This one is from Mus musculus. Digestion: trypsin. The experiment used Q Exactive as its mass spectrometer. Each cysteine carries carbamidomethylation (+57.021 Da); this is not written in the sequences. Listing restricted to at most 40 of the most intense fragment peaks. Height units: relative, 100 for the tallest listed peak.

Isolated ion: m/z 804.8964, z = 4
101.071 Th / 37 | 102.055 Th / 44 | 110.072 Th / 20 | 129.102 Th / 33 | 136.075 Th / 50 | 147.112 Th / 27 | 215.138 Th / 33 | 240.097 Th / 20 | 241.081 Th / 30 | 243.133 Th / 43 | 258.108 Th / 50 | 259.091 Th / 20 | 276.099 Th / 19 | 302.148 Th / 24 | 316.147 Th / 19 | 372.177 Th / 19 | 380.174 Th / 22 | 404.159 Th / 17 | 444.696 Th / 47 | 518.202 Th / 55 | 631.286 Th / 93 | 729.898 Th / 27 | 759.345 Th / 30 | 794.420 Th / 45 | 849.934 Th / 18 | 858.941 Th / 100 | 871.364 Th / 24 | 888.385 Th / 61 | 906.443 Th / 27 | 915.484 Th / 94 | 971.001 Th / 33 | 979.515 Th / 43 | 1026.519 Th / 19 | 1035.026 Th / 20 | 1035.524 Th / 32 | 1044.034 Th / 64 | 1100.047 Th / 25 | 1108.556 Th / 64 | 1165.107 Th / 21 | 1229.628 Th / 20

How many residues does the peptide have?
It contains 26 residues.

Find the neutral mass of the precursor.
Take the m/z, subtract 1.00728, multiply what remains by 4, and you get 3215.556 Da.

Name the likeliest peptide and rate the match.
M(ox)QQNIQELEEQLEEEESARQKLQLEK 99%

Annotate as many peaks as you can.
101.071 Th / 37 Q immonium | 102.055 Th / 44 E immonium | 110.072 Th / 20 unassigned | 129.102 Th / 33 y1-H2O | 136.075 Th / 50 unassigned | 147.112 Th / 27 y1 | 215.138 Th / 33 internal-EL-CO | 240.097 Th / 20 internal-QE-H2O | 241.081 Th / 30 internal-EE-H2O | 243.133 Th / 43 internal-EL | 258.108 Th / 50 internal-QE | 259.091 Th / 20 internal-EE | 276.099 Th / 19 b2 | 302.148 Th / 24 unassigned | 316.147 Th / 19 unassigned | 372.177 Th / 19 internal-ELE | 380.174 Th / 22 unassigned | 404.159 Th / 17 b3 | 444.696 Th / 47 unassigned | 518.202 Th / 55 b4 | 631.286 Th / 93 b5 | 729.898 Th / 27 y12(2+) | 759.345 Th / 30 b6 | 794.420 Th / 45 y13(2+) | 849.934 Th / 18 y14-H2O(2+) | 858.941 Th / 100 y14(2+) | 871.364 Th / 24 b7-NH3 | 888.385 Th / 61 b7 | 906.443 Th / 27 unassigned | 915.484 Th / 94 y15(2+) | 971.001 Th / 33 y16-NH3(2+) | 979.515 Th / 43 y16(2+) | 1026.519 Th / 19 unassigned | 1035.026 Th / 20 y17-H2O(2+) | 1035.524 Th / 32 y17-NH3(2+) | 1044.034 Th / 64 y17(2+) | 1100.047 Th / 25 y18-NH3(2+) | 1108.556 Th / 64 y18(2+) | 1165.107 Th / 21 y19(2+) | 1229.628 Th / 20 y20(2+)

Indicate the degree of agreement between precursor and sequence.
Calc. m/z 804.8977, error -1.6 ppm.

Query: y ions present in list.
y1, y12, y13, y14, y15, y16, y17, y18, y19 and y20.

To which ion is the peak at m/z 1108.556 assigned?
m/z 1108.556, ion y18(2+), the last 18 residues (EEQLEEEESARQKLQLEK), charge 2+.